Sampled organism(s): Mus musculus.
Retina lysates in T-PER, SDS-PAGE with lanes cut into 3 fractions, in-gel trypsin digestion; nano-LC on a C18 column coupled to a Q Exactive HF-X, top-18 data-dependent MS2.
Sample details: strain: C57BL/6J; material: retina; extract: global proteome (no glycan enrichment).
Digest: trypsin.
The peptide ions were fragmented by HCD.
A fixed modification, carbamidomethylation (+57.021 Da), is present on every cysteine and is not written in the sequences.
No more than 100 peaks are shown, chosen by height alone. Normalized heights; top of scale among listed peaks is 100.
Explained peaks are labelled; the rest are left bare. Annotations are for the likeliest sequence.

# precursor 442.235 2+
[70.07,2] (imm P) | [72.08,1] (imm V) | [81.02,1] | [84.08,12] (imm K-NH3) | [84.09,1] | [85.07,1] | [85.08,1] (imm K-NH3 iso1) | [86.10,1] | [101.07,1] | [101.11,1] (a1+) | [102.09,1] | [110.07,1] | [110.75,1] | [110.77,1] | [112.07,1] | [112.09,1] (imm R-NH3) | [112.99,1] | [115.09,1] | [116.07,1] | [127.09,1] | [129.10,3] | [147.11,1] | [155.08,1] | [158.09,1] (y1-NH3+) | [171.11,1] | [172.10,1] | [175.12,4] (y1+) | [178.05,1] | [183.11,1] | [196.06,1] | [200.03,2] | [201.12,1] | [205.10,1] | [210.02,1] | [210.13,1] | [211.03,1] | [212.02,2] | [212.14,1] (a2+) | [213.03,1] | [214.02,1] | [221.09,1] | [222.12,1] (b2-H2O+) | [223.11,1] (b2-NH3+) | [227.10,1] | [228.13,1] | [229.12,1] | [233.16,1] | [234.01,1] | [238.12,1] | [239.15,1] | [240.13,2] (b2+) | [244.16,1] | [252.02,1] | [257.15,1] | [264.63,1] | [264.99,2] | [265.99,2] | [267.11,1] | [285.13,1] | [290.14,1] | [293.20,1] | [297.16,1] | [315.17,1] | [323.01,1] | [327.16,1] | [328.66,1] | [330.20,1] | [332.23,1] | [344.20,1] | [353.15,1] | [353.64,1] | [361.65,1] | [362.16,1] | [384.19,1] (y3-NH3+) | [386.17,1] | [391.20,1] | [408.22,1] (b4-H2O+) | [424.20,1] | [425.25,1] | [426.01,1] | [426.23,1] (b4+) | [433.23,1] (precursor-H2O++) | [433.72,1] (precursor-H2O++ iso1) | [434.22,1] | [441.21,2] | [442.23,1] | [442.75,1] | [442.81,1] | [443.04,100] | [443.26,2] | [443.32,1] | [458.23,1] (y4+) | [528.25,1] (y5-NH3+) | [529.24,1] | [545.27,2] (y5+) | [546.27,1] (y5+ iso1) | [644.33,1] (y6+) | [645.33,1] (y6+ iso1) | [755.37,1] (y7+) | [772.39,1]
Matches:
* KQ[Ammonia-loss]VSGPER | leaning, 75%
Precursor neutral mass: 882.455 Da